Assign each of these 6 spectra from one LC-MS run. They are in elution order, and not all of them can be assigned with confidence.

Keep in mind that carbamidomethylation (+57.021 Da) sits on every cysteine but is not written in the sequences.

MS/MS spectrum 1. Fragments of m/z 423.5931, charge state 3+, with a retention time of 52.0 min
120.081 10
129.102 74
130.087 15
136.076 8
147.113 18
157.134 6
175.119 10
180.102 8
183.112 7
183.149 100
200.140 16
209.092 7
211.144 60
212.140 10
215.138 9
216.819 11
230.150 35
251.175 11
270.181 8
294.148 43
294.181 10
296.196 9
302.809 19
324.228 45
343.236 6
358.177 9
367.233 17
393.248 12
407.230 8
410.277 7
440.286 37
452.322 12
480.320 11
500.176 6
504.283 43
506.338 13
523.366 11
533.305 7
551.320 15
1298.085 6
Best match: AKPILLEPIM[Oxidation]K
How sure: very strong, 99%
Modifications: oxidation on M10
Intensity explained: 53%
Organism: Proteus mirabilis
Interpreted peaks: 147.113 is y1 +K, 294.148 is y2 +M[Oxidation], 407.230 is y3 +I, 504.283 is y4 +P, 200.140 is b2 +AK, 410.277 is b4 +PI, 523.366 is b5 +L, 129.102 is y1-H2O, 130.087 is y1-NH3, 230.150 is y2-CH4SO, 343.236 is y3-CH4SO, 440.286 is y4-CH4SO, 183.112 is b2-NH3, 393.248 is b4-NH3, 506.338 is b5-NH3, 324.228 is int PIL, 358.177 is int PIM[Oxidation], 452.322 is int KPIL

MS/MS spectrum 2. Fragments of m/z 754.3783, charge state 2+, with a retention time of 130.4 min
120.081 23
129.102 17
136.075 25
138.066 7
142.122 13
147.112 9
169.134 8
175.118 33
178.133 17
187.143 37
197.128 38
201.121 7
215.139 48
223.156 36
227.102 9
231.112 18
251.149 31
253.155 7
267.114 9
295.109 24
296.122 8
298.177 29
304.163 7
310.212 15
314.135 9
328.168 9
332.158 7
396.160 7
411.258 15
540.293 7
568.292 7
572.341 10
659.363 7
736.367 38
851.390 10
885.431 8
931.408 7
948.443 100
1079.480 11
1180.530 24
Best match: LTLTMPDTMSIER
How sure: very strong, 99%
Modifications: none
Intensity explained: 54%
Organism: Proteus mirabilis
Interpreted peaks: 175.118 is y1 +R, 304.163 is y2 +E, 736.367 is y6, 851.390 is y7 +D, 948.443 is y8 +P, 1079.480 is y9 +M, 1180.530 is y10 +T, 215.139 is b2 +LT, 931.408 is y8-NH3, 197.128 is b2-H2O, 310.212 is b3-H2O, 411.258 is b4-H2O, 187.143 is a2, 201.121 is int SI, 296.122 is int PDT-H2O, 314.135 is int PDT

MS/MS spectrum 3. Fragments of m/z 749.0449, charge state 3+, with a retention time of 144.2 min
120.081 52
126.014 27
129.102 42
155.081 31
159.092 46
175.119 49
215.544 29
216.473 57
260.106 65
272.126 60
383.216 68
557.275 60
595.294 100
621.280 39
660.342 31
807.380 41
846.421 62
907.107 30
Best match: AGMAVGLAGLFLEAHPDPDHAR
How sure: weak, 60%
Alternative assignments: something else (weak, 40%)
Interpreted peaks: 175.119 is y1 +R, 383.216 is y3 +HA, 595.294 is y5 +PD, 807.380 is y7 +PD, 260.106 is b3 +AGM, 120.081 is immonium F

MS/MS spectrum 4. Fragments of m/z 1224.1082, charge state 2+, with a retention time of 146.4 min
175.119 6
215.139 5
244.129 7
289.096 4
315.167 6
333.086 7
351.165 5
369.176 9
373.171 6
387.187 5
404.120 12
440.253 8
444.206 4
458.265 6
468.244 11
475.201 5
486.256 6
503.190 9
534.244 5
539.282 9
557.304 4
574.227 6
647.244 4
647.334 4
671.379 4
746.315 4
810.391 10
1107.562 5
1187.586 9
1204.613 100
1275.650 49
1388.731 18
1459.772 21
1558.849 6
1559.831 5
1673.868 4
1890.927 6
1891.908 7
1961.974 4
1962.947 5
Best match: EISGVAGCDVAIAPPTVYLCQAR
How sure: very strong, 99%
Modifications: only the fixed ones
Intensity explained: 81%
Organism: Proteus mirabilis
Interpreted peaks: 175.119 is y1 +R, 534.244 is y4 +CQA, 647.334 is y5 +L, 810.391 is y6 +Y, 1107.562 is y9 +PTV, 1204.613 is y10 +P, 1275.650 is y11 +A, 1388.731 is y12 +I, 1459.772 is y13 +A, 1558.849 is y14 +V, 1673.868 is y15 +D, 1890.927 is y17 +GC, 1961.974 is y18 +A, 387.187 is b4, 486.256 is b5 +V, 1187.586 is y10-NH3, 369.176 is b4-H2O, 468.244 is b5-H2O, 539.282 is b6-H2O, 215.139 is a2, 244.129 is int SGV, 289.096 is int CQ, 315.167 is int SGVA, 333.086 is int GCD, 404.120 is int AGCD, 671.379 is int PPTVYL

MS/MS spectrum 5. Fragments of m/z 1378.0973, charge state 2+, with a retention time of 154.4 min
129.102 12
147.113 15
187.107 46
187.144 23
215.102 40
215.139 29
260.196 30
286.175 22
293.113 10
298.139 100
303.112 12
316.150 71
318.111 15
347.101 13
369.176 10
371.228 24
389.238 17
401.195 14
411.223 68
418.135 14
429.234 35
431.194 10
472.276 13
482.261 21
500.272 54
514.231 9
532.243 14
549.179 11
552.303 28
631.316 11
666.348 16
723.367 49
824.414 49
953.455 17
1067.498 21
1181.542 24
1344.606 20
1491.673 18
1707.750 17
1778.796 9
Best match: DVTLAMDCAASEFYNNETGNYELK
How sure: very strong, 99%
Modifications: only the fixed ones
Intensity explained: 93%
Organism: Proteus mirabilis
Interpreted peaks: 147.113 is y1 +K, 260.196 is y2 +L, 389.238 is y3 +E, 552.303 is y4 +Y, 666.348 is y5 +N, 723.367 is y6 +G, 824.414 is y7 +T, 953.455 is y8 +E, 1067.498 is y9 +N, 1181.542 is y10 +N, 1344.606 is y11 +Y, 1491.673 is y12 +F, 1707.750 is y14 +SE, 1778.796 is y15 +A, 215.102 is b2 +DV, 316.150 is b3 +T, 429.234 is b4 +L, 500.272 is b5 +A, 631.316 is b6 +M, 129.102 is y1-H2O, 371.228 is y3-H2O, 298.139 is b3-H2O, 411.223 is b4-H2O, 482.261 is b5-H2O, 187.107 is a2, 472.276 is a5, 187.144 is int TL-CO, 215.139 is int TL, 286.175 is int TLA, 293.113 is int YE, 303.112 is int CAA, 318.111 is int AMD, 347.101 is int DCA, 431.194 is int LAMD

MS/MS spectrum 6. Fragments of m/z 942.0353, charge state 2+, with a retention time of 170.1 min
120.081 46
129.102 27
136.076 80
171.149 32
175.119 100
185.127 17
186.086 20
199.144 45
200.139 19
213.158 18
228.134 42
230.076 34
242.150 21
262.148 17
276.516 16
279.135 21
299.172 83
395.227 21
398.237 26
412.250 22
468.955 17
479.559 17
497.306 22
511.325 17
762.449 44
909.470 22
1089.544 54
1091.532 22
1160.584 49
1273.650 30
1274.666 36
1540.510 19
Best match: VVLNALLAPDDLVLFDR
How sure: strong, 90%
Modifications: none
Intensity explained: 47%
Organism: Proteus mirabilis
Interpreted peaks: 175.119 is y1 +R, 762.449 is y6, 1089.544 is y9 +PDD, 1160.584 is y10 +A, 199.144 is b2 +VV, 497.306 is b5 +LNA, 171.149 is a2, 299.172 is int LNA, 398.237 is int VLNA, 120.081 is immonium F

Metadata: The study covers Candida albicans and Proteus mirabilis HI4320. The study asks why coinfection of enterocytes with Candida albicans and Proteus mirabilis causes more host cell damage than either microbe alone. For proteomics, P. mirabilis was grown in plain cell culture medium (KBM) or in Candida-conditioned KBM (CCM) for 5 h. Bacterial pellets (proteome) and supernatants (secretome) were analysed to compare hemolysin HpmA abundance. Recorded for this sample: strain: HI4320; medium: KBM cell culture medium; treatment: none (unconditioned medium); time: 5 h. Protease used: trypsin. What were the spectra measured on? Q Exactive HF.